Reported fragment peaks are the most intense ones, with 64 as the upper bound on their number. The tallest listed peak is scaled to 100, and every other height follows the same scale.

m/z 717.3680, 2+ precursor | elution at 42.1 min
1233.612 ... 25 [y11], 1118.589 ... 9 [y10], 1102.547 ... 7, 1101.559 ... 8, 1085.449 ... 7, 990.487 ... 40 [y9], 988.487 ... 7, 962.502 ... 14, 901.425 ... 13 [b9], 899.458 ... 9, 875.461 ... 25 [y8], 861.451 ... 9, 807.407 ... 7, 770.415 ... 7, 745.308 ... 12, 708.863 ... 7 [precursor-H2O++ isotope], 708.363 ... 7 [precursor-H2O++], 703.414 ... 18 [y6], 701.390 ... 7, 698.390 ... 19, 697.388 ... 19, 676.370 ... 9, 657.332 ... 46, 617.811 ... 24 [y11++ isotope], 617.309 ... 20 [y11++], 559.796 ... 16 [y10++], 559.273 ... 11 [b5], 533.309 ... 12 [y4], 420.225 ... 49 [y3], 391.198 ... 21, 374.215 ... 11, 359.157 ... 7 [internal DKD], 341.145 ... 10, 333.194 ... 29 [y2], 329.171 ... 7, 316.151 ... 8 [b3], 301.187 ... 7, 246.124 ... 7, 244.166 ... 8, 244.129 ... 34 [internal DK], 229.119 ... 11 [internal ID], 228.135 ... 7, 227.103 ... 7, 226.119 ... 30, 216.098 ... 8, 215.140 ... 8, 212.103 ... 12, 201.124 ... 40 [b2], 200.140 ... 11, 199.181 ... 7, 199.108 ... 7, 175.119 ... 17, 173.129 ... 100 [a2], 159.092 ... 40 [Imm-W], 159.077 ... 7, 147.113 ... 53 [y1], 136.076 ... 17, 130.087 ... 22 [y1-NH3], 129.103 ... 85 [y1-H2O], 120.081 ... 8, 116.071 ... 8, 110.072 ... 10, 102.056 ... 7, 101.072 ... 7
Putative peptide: SIDKDGDGLISWK
Confidence: high
Close rivals: n/a
PTMs: none | Formula: C63H100N16O22 | Monoisotopic mass: 1432.7198 Da | Cleavages seen: 9 of 12 | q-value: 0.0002 | Stretches of unproven order: S1-I2, G6-D7, G8-L9

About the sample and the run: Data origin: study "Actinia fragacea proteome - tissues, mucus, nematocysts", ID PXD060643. The sample comes from Actinia fragacea. Experimental condition: extract: SDT buffer protein extract, trypsin digest. Protein digestion was performed with trypsin. MS/MS on Q Exactive HF, fragmentation by HCD.